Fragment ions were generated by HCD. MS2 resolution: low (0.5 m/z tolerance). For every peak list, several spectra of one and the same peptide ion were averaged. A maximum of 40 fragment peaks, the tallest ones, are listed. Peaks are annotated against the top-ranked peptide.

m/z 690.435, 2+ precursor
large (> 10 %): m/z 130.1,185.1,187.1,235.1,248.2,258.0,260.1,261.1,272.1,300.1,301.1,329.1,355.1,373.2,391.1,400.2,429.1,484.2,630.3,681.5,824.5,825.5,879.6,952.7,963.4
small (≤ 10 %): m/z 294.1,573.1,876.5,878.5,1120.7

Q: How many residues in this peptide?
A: Residue count: 13.

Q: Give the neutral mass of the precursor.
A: Taking the proton mass 1.00728 off the m/z and then multiplying by 2 gives 1378.855 Da.

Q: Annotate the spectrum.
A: {"824.5": "y7", "681.5": "prec-H2O 2+", "952.7": "y8", "373.2": "y3", "258.0": "b3", "329.1": "b4", "825.5": "y7 M+1", "260.1": "y2", "484.2": "y4-NH3", "355.1": "y3-H2O", "879.6": "b9", "400.2": "a5", "1120.7": "b11"}

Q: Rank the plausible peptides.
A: EAGAVKPLLQLLK
Reliability: 0.99

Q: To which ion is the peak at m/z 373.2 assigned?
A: The m/z 373.2 peak is y3, meaning the last 3 residues (LLK), charge 1+.

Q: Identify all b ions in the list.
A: b3, b4, b9 and b11.